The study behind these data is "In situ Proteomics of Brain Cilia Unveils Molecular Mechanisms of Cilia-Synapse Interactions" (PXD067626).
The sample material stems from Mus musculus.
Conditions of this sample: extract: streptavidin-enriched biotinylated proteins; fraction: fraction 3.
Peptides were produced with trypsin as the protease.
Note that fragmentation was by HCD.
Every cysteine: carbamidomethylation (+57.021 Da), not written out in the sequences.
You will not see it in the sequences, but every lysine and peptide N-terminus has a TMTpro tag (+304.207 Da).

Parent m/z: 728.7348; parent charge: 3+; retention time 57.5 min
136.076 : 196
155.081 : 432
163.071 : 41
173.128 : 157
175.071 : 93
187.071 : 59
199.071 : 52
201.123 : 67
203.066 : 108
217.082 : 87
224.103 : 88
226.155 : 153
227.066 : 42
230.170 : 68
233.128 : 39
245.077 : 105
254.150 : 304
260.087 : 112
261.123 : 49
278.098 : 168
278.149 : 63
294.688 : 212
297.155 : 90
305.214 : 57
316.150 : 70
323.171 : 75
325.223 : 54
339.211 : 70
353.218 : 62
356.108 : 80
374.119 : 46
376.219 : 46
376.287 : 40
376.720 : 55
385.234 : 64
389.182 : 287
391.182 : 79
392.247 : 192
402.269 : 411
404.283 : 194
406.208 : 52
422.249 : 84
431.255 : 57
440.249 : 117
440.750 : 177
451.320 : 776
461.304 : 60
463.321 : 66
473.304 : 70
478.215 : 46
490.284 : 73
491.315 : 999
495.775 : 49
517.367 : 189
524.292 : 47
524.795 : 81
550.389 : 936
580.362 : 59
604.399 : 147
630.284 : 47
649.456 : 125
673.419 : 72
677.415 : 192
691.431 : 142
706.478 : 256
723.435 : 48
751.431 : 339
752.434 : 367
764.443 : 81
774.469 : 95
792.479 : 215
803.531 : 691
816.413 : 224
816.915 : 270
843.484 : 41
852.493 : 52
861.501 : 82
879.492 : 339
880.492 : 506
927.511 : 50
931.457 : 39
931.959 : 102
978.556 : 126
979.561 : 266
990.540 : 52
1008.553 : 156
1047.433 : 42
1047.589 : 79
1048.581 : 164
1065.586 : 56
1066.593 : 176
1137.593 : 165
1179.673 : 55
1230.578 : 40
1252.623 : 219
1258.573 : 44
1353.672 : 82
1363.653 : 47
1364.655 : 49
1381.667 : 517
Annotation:
451.320 → y1
550.389 → y2
649.456 → y3
706.478 → y4
803.531 → y5
402.269 → y5^2
404.283 → b1
517.367 → b2
604.399 → b3
691.431 → b4
792.479 → b5
1008.553 → b7
1137.593 → b8
1252.623 → b9
1381.667 → b10
673.419 → b4-H2O
774.469 → b5-H2O
861.501 → b6-H2O
990.540 → b7-H2O
1363.653 → b10-H2O
376.287 → a1
1353.672 → a10
254.150 → internal PGV
353.218 → internal PGVV
356.108 → internal EED-H2O
374.119 → internal EED
305.214 → whole tag
1364.655 → b10-H2O M+1
ID: VLSSTSEEDEPGVVK [confident]
Modifications: only the fixed ones | Error: +0.3 ppm | Share of listed intensity explained: 40% | Bond coverage: 13 of 14 | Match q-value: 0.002 | Observed mass: 2183.183 Da | Stretches of unproven order: S6-E7